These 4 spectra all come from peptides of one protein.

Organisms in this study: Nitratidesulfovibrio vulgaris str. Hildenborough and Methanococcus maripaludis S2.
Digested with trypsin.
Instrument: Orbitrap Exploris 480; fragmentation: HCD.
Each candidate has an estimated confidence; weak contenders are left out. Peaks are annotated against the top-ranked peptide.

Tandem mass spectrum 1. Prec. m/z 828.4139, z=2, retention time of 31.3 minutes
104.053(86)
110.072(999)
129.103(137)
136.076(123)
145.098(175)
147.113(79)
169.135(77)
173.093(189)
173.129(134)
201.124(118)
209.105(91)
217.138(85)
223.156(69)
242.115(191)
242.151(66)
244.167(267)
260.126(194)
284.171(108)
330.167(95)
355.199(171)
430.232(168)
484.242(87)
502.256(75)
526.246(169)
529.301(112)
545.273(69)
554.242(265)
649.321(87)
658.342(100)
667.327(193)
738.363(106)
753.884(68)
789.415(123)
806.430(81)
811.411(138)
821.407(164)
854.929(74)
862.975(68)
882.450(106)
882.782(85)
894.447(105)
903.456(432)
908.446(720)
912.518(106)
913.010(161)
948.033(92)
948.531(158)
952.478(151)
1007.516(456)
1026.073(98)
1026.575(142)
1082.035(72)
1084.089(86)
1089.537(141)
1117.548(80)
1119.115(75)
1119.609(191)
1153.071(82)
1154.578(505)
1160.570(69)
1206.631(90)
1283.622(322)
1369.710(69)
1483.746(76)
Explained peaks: y1 = 147.11 | y2 = 244.17 | y4 = 430.23 | y5 = 529.30 | y6 = 658.34 | y7 = 821.41 | y8 = 908.45 | y9 = 1007.52 | y10 = 1154.58 | y13 = 1483.75 | b2 = 173.09 | b3 = 260.13 | b5 = 502.26 | b6 = 649.32 | b12 = 1283.62 | y1-H2O = 129.10 | b3-H2O = 242.12 | b4-H2O = 355.20 | b5-H2O = 484.24 | a2 = 145.10 | internal SL-CO = 173.13 | internal SL = 201.12 | internal SLE = 330.17 | immonium Y = 136.08
Proposed peptide: TASLEFVSYEVGEPK
P(correct): 0.99
Not ruled out: none found

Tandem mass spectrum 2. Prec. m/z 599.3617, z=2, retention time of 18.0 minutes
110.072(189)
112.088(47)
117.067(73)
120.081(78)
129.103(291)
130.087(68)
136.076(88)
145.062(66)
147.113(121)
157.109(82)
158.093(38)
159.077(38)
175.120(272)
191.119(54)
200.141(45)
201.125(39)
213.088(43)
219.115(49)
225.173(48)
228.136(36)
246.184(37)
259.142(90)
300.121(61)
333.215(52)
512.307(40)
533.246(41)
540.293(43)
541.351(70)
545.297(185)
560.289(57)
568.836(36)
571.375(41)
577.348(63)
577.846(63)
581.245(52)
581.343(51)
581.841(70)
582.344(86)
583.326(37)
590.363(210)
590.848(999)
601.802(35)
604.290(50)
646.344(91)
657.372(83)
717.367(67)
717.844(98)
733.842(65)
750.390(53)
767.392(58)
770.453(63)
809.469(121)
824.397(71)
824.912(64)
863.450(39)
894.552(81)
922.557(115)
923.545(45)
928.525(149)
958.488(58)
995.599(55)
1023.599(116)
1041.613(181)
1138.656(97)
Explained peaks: y1 = 175.12 | y7 = 657.37 | y8 = 770.45 | y10 = 928.53 | y11 = 1041.61 | b5 = 541.35 | b9 = 809.47 | b10 = 922.56 | b11 = 1023.60 | b11++ = 512.31 | y1-H2O = 157.11 | y1-NH3 = 158.09 | y2-NH3 = 259.14 | y6-H2O = 582.34 | y6-NH3 = 583.33 | b6-NH3 = 581.34 | a10 = 894.55 | p-H2O++ = 590.36 | p-NH3++ = 590.85 | internal SA = 159.08 | internal LS = 201.13 | internal GGL = 228.14 | immonium R-NH3 = 112.09
Proposed peptide: RLSALGPGGLTR
P(correct): 0.99
Not ruled out: none found

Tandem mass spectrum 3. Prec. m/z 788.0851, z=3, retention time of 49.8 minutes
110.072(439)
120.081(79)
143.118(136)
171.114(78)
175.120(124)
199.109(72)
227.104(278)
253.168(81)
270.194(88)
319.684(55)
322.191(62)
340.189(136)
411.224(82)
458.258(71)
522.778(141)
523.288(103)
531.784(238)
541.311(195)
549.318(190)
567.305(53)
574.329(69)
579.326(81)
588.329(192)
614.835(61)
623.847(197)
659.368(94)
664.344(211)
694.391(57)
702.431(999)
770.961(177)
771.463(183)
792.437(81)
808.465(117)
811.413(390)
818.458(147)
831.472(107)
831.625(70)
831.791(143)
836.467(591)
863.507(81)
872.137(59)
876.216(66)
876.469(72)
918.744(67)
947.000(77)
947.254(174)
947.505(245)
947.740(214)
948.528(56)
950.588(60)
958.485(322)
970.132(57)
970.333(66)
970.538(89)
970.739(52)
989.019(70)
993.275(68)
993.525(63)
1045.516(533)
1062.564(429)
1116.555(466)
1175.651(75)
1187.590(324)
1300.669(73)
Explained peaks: y1 = 175.12 | y2 = 322.19 | y4 = 549.32 | y5 = 664.34 | y6 = 811.41 | y7 = 958.49 | y8 = 1045.52 | y9 = 1116.56 | y10 = 1187.59 | y11 = 1300.67 | b2 = 270.19 | b5 = 541.31 | b6++ = 319.68 | b8 = 836.47 | b10 = 1062.56 | b10++ = 531.78 | b11 = 1175.65 | b11++ = 588.33 | b12++ = 623.85 | b13++ = 659.37 | b2-NH3 = 253.17 | b8-H2O = 818.46 | b9-H2O++ = 458.26 | b10-H2O++ = 522.78 | b11-H2O++ = 579.33 | b12-H2O++ = 614.84 | internal PT-CO = 171.11 | internal PT = 199.11 | internal PE = 227.10 | internal PEI = 340.19 | internal PEIA = 411.22 | immonium F = 120.08
Proposed peptide: LRPSSPPTPEIAASFFDNLFR
P(correct): 0.99
Not ruled out: none found

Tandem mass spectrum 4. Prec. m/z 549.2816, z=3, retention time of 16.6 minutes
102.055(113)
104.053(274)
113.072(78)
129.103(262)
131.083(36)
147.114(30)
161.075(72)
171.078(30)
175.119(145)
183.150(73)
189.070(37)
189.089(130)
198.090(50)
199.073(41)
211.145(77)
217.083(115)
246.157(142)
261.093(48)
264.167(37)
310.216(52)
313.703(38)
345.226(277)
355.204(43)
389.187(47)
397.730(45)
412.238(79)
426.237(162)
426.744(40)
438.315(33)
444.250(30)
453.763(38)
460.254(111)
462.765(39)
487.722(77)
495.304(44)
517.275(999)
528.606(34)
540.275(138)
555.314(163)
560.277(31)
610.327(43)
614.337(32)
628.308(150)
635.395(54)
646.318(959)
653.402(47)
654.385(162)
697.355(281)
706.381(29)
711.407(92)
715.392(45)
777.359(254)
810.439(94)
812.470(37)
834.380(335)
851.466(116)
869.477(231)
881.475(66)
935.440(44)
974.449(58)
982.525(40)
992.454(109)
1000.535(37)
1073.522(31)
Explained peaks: y1 = 175.12 | y2 = 246.16 | y3 = 345.23 | y4 = 460.25 | y5 = 517.28 | y6 = 646.32 | y7 = 777.36 | y7++ = 389.19 | y8 = 834.38 | y10 = 992.45 | b2 = 217.08 | b5 = 555.31 | b6 = 654.39 | b7 = 711.41 | b9 = 869.48 | y6-H2O = 628.31 | y10-H2O = 974.45 | y10-H2O++ = 487.72 | y14-H2O++ = 706.38 | b2-H2O = 199.07 | b8-H2O++ = 397.73 | b9-H2O = 851.47 | b9-H2O++ = 426.24 | a2 = 189.09 | internal GM-CO = 161.08 | internal PI-CO = 183.15 | internal GM = 189.07 | internal PI = 211.15 | internal ME = 261.09 | internal PIV = 310.22 | immonium E = 102.06 | immonium M = 104.05
Proposed peptide: SEKPIVGTGMEGDVAR
P(correct): 0.99
Not ruled out: none found

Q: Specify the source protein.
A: DNA-directed RNA polymerase subunit beta (rpoB, Q727C7, Nitratidesulfovibrio vulgaris).

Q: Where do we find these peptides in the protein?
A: TASLEFVSYEVGEPK (61-75), LRPSSPPTPEIAASFFDNLFR (370-390), RLSALGPGGLTR (529-540), SEKPIVGTGMEGDVAR (695-710).

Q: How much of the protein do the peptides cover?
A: Of 1372 residues, they cover 64 (5%).